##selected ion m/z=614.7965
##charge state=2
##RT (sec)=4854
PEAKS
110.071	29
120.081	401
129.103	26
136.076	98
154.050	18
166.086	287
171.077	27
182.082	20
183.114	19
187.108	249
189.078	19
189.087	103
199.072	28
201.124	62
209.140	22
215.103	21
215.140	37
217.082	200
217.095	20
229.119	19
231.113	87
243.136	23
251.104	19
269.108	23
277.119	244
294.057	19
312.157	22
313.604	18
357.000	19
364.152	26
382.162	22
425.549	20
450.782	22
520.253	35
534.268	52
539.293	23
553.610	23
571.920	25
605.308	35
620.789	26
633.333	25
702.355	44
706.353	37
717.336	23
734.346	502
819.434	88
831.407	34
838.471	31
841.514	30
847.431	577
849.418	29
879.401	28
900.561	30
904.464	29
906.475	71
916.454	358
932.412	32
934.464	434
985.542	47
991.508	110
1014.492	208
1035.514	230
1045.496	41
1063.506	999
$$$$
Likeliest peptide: DVYRAEISEF
Posterior probability: 0.99
Mods: none | Monoisotopic mass: 1227.5772 Da | Mass error: +1.0 ppm | Source protein: Protocadherin Fat 1 (FAT1, Q14517) | Position in protein: 370-379 | Taxon: Homo sapiens | Precursor neutral mass: 1227.578 Da
Fragment annotation:
b9	1063.51
b7	847.43
b6	734.35
b8	934.46
imm(F)	120.08
b8-H2O	916.45
y1	166.09
a2	187.11
y2-H2O	277.12
a9	1035.51
y8	1014.49
int SE	217.08
int SE-CO	189.09
imm(Y)	136.08
a7	819.43
a8	906.48
int IS	201.12
b4	534.27
b9-H2O	1045.50
a6	706.35
int EI-CO	215.14
int YRAE	520.25
b5	605.31
int SE-H2O	199.07
y3-H2O	364.15
int EI	243.14
y3	382.16
b2	215.10
int IS-H2O	183.11

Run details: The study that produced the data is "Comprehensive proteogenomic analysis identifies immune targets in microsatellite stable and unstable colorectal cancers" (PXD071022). Biological source: Homo sapiens. Experimental condition: material: primary tumor tissue (colon); clinical group: colorectal adenocarcinoma; extract: HLA class I peptides (W6/32 immunoprecipitation). Note that the peptides were measured with no protease digestion. The peptides were measured on Orbitrap Ascend.